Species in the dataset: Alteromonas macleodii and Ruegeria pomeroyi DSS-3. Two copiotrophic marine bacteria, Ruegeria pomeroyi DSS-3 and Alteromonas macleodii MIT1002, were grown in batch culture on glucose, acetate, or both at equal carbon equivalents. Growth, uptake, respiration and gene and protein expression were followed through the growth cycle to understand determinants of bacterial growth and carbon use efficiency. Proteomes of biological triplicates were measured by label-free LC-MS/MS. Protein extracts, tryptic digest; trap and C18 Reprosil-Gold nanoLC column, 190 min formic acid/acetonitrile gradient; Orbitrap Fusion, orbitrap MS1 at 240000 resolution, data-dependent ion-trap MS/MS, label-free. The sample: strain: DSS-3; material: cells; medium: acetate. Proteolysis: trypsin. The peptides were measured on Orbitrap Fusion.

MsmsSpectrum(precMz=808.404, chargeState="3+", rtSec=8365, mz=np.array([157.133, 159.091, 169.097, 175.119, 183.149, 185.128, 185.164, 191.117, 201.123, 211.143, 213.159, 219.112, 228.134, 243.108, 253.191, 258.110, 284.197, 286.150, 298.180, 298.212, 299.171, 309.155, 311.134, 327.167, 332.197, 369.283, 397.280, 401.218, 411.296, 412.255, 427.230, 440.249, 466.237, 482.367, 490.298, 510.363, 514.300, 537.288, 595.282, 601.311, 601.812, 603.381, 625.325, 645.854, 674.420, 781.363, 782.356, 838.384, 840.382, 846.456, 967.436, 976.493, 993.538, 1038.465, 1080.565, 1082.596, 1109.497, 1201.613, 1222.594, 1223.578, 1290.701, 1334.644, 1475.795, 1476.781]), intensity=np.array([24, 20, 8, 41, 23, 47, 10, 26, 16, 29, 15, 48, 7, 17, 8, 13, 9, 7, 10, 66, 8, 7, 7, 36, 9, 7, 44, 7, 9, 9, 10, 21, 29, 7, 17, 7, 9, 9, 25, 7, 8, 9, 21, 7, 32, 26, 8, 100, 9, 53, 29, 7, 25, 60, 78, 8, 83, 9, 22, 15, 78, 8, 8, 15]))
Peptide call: FALSVEQALNQLAAEGWEYQR
Estimated confidence: 0.99
Formula: C109H163N29O34
Calculated monoisotopic mass: 2422.1917 Da
Bond coverage: 11 of 20
Order not fixed by the main ion series: F1-A2, S4-Q11, Y19-Q20
Marked peaks: 838.384: y_6 | 1109.497: y_9 | 1038.465: y_8 | 219.112: b_2 | 175.119: y_1 | 967.436: y_7 | 466.237: y_3 | 781.363: y_5 | 191.117: a_2 | 595.282: y_4 | 1222.594: y_10 | 159.091: immonium W | 258.110: int AEG | 427.230: int QALN | 332.197: b_3 | 1201.613: b_11 | 299.171: int ALN | 286.150: y_2-NH3 | 401.218: b_4-H2O